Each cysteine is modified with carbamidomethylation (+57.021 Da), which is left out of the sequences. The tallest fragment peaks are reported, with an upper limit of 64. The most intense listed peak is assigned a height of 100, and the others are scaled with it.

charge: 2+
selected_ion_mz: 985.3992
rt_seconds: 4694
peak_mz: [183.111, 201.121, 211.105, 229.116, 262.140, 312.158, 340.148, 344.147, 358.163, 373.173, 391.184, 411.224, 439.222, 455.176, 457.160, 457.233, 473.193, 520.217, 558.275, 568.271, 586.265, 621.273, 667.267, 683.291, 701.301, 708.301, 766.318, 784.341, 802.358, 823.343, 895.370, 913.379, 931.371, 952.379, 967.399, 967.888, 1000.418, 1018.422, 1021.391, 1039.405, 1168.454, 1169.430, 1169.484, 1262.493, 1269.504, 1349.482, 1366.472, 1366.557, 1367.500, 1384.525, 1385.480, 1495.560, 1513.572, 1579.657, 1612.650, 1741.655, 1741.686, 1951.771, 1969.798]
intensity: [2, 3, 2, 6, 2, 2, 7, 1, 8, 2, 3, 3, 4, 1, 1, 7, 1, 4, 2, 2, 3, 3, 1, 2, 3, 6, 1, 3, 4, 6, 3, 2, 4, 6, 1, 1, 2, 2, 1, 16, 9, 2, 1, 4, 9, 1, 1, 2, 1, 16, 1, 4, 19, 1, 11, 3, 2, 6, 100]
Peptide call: EVEVEDTESEDSTEEDK - 99%
Mass error: +1.6 ppm
Cleavages seen: 14 of 16
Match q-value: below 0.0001
Matched peaks:
m/z 1969.798: precursor
m/z 1513.572: y13
m/z 1384.525: y12
m/z 1039.405: y9
m/z 1612.650: y14
m/z 1269.504: y11
m/z 1168.454: y10
m/z 358.163: b3
m/z 457.233: b4
m/z 340.148: b3-H2O
m/z 823.343: y7
m/z 229.116: b2
m/z 708.301: y6
m/z 952.379: y8
m/z 439.222: b4-H2O
m/z 1495.560: y13-H2O
m/z 520.217: y4
m/z 802.358: b7
m/z 1262.493: b11
m/z 701.301: b6
m/z 784.341: b7-H2O
m/z 621.273: y5
m/z 586.265: b5
m/z 201.121: a2
m/z 391.184: y3
m/z 211.105: b2-H2O
m/z 262.140: y2
m/z 373.173: y3-H2O
m/z 683.291: b6-H2O
m/z 913.379: b8-H2O
m/z 1018.422: b9
m/z 568.271: b5-H2O
m/z 1741.686: y15
m/z 1000.418: b9-H2O
m/z 558.275: a5
m/z 1021.391: y9-H2O
m/z 473.193: int(EVED)
m/z 344.147: int(VED)
m/z 1367.500: y12-NH3

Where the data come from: The sample: organism: Physcomitrella patens. The peptides result from digestion with trypsin. Recorded on TripleTOF 5600.